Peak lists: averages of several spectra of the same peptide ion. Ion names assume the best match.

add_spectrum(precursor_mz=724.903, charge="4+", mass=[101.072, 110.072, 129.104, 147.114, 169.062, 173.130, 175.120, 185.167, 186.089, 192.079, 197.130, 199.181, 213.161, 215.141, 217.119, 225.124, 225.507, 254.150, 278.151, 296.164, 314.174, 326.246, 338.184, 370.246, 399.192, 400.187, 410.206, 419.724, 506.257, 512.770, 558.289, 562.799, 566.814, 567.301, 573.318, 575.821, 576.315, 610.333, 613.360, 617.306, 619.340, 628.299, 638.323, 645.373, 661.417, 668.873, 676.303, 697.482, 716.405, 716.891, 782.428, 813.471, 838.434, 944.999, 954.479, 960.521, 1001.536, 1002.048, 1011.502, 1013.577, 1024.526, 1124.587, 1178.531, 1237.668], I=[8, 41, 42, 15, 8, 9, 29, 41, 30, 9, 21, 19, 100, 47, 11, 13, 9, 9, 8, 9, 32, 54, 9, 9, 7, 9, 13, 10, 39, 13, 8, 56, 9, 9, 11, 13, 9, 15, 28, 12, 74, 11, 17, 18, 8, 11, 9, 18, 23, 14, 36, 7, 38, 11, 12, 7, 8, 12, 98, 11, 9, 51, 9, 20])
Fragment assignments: 147.114 -> y1; 638.323 -> y5; 944.999 -> y16²⁺; 1001.536 -> y17²⁺; 573.318 -> b10²⁺; 838.434 -> b15²⁺; 129.104 -> y1-H2O; 225.124 -> b2-H2O; 410.206 -> b4-H2O; 215.141 -> a2; 101.072 -> immonium Q; 110.072 -> immonium H; 1002.048 -> y17²⁺ 13C
Peptide: ELGQLLIQIHGQHAHQLLTKPEHQK
Conf.: 0.90
Also possible: n/a
Calculated monoisotopic mass: 2895.5831 Da
Share of listed intensity explained: 20%
Backbone bonds with an ion: 6 of 24
Protein: DNA repair protein RecN (recN, P05824)
Organism: Escherichia coli
Order not shown by the fragments: E1-Q8, G11-H15, Q16-K20, P21-Q24

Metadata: Organism: Escherichia coli. Fragmentation = HCD.